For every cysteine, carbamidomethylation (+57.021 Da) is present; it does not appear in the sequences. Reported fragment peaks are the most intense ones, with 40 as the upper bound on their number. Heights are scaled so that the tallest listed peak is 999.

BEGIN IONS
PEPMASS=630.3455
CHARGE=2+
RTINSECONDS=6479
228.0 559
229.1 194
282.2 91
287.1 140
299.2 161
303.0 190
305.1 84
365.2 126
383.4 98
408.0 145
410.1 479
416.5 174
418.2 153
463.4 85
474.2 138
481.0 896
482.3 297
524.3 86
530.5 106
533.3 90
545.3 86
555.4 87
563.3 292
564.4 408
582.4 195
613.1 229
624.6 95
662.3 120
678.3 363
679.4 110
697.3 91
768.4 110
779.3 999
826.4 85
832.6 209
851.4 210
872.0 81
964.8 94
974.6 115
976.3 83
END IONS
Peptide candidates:
#1 [Gln->pyro-Glu]-QALNATDFLKR - 99%
Mods: cyclisation to pyroglutamate on the N-terminus; Elemental formula: C56H90N16O17; Cleavages seen: 5 of 10; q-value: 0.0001; Observed mass: 1258.676 Da; Residues whose order the peaks leave open: Q1-N4, F8-L9, K10-R11
Peak assignments:
mz,ion
303.0,y2
563.3,y4
678.3,y5
779.3,y6
410.1,b4
481.0,b5
582.4,b6
697.3,b7
545.3,y4-H2O
826.4,b8-H2O
679.4,y5 isotope

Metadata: The sample under study is from Escherichia coli. The sample: material: cells. The digestion used trypsin. Which instrument and fragmentation? LTQ Orbitrap Elite and CID. Low-resolution MS/MS; allow 0.5 m/z on fragment masses.